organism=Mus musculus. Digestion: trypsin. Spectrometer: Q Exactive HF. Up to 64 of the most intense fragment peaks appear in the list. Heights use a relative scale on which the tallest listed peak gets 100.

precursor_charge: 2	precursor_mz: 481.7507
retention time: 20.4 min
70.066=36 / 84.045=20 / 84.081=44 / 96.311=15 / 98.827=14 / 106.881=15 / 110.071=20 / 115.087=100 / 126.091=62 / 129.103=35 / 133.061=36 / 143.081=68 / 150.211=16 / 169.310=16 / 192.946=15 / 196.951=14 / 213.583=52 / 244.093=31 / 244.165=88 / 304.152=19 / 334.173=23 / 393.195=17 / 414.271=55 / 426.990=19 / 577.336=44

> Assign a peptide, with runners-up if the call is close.
AADQYK[+42.0106]PK, probability 0.99

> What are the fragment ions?
70.066 [imm. P] | 84.045 [imm. Q-NH3] | 84.081 [imm. K-NH3] | 115.087 [a2+] | 126.091 [imm. K(ac)-NH3] | 129.103 [y1-H2O+] | 143.081 [b2+] | 244.093 [int DQ] | 244.165 [y2+] | 334.173 [int YK[+42.0106]] | 414.271 [y3+] | 577.336 [y4+]

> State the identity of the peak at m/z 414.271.
For m/z 414.271, the assignment is y3+: the last 3 residues (KPK), charge 1+.

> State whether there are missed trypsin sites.
No.